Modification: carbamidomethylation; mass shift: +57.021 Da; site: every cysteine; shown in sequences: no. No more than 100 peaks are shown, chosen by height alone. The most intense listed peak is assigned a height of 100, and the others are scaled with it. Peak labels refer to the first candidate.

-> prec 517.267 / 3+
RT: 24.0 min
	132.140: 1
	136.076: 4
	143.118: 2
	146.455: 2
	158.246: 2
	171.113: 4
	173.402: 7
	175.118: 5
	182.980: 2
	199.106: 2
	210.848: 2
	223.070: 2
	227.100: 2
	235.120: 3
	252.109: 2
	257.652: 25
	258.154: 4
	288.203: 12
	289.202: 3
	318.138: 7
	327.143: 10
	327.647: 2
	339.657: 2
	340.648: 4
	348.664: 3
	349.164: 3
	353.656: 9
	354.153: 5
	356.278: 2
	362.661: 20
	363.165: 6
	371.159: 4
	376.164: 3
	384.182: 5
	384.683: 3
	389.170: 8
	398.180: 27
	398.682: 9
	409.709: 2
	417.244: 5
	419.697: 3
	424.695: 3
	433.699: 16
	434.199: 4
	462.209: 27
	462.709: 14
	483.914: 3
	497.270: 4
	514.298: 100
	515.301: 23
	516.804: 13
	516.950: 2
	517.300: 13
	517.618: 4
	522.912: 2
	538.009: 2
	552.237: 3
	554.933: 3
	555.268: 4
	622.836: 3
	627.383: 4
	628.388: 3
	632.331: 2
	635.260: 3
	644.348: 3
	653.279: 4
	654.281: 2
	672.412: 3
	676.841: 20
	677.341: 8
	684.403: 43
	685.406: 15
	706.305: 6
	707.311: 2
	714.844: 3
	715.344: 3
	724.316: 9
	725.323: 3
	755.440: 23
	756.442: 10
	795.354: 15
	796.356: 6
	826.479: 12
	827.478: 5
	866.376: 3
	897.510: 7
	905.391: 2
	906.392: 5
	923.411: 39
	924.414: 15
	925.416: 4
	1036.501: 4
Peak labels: 175.118 -> y1 +R | 288.203 -> y2 +L | 417.244 -> y3 +E | 514.298 -> y4 +P | 257.652 -> y4^2 | 627.383 -> y5 +L | 684.403 -> y6 +G | 755.440 -> y7 +A | 826.479 -> y8 +A | 897.510 -> y9 +A | 252.109 -> b2 +NH | 389.170 -> b3 +H | 653.279 -> b5 +YT | 327.143 -> b5^2 | 724.316 -> b6 +A | 362.661 -> b6^2 | 795.354 -> b7 +A | 398.180 -> b7^2 | 433.699 -> b8^2 +A | 923.411 -> b9 +G | 462.209 -> b9^2 | 1036.501 -> b10 +L | 497.270 -> y4-NH3 | 371.159 -> b3-H2O | 318.138 -> b5-H2O^2 | 706.305 -> b6-H2O | 353.656 -> b6-H2O^2 | 424.695 -> b8-H2O^2 | 906.392 -> b9-NH3 | 143.118 -> int GL-CO | 171.113 -> int GL | 136.076 -> imm Y | 258.154 -> y4^2 M+1 | 327.647 -> b5^2 M+1 | 363.165 -> b6^2 M+1 | 398.682 -> b7^2 M+1 | 434.199 -> b8^2 M+1 | 462.709 -> b9^2 M+1 | 515.301 -> y4 M+1 | 628.388 -> y5 M+1 | 654.281 -> b5 M+1 | 685.406 -> y6 M+1 | 707.311 -> b6-H2O M+1 | 725.323 -> b6 M+1 | 756.442 -> y7 M+1 | 796.356 -> b7 M+1 | 827.478 -> y8 M+1 | 924.414 -> b9 M+1 | 925.416 -> b9 M+2
Proposed peptide: NHHYTAAAGLPELR, secure, 99%
Chemical formula: C68H104N22O20 | Species: Ferrimicrobium acidiphilum | Residues the ladder does not order: N1-H2, Y4-T5

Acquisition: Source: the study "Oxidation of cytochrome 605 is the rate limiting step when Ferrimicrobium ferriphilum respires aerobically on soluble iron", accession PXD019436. The sample comes from Ferrimicrobium acidiphilum DSM 19497. Recorded for this sample: strain: DSM 19497; material: cells. The protein sample was treated with trypsin for digestion. For these measurements the instrument was Orbitrap Fusion and fragmentation was done by HCD.